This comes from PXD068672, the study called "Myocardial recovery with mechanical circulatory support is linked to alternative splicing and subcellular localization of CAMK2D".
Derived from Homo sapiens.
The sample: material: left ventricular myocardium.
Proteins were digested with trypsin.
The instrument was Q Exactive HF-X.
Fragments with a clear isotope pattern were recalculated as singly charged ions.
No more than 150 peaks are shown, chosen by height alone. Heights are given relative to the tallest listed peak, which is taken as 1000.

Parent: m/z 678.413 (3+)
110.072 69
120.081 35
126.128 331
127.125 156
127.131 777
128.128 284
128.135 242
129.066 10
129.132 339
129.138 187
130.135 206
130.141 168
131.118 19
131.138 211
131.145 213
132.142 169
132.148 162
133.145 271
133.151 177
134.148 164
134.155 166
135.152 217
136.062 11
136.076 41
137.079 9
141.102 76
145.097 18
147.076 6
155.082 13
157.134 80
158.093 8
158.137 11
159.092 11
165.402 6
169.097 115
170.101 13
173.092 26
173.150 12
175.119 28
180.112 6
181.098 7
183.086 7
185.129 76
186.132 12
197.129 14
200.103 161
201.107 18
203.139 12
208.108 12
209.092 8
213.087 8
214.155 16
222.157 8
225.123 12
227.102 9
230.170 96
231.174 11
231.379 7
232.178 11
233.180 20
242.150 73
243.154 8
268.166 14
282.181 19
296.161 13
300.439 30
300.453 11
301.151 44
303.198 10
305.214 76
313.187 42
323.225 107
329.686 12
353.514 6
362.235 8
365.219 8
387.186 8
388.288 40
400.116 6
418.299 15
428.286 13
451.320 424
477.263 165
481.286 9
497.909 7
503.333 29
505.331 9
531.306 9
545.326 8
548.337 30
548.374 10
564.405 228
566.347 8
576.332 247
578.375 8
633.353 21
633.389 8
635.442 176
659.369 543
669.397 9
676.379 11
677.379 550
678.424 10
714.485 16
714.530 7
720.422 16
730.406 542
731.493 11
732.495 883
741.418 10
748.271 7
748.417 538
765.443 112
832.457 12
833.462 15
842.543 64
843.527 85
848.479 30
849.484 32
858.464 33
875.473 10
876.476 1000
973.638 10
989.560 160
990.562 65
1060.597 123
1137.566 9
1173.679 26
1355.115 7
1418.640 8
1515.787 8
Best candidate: [TMTpro]-GDVTAQIALQPALK[TMTpro]
Assignment confidence: secure
Modified residues: a TMTpro tag on the N-terminus and a TMTpro tag on K14 | Elemental formula: C79[13C]14H159N19[15N]4O26 | Cleavages seen: 12 of 13 | From protein: Superoxide dismutase [Mn], mitochondrial (SOD2, P04179) | Location: 76-89 | Species: Homo sapiens | Precursor neutral mass: 2032.217 Da
Matched peaks: tag reporter 126.13, tag reporter 127.13, tag reporter 127.13, tag reporter 128.13, tag reporter 128.14, tag reporter 129.13, tag reporter 129.14, tag reporter 130.14, tag reporter 130.14, tag reporter 131.14, tag reporter 131.15, tag reporter 132.14, tag reporter 132.15, tag reporter 133.15, tag reporter 133.15, tag reporter 134.15, tag reporter 134.16, tag reporter 135.15, int PA-CO 141.10, int TA-CO 145.10, int TA-H2O 155.08, int IA-CO 157.13, int IA-CO 13C 158.14, int PA 169.10, int PA 13C 170.10, int TA 173.09, int IA 185.13, int IA 13C 186.13, int AQ 200.10, int AQ 13C 201.11, int QI-CO 214.16, int QI 242.15, int QI 13C 243.15, int PAL 282.18, int TAQ 301.15, cleaved tag 305.21, int AQI 313.19, b1 362.24, int DVTA 387.19, y1 451.32, b2 477.26, a3 548.34, y2 564.41, b3 576.33, y3 635.44, b4-H2O 659.37, y4-H2O 714.49, a5 720.42, b5-H2O 730.41, y4 732.50, b5 748.42, y5-NH3 843.53, a6 848.48, a6 13C 849.48, b6-H2O 858.46, b6 876.48, y6 973.64, b7 989.56, b7 13C 990.56, b8 1060.60, b9 1173.68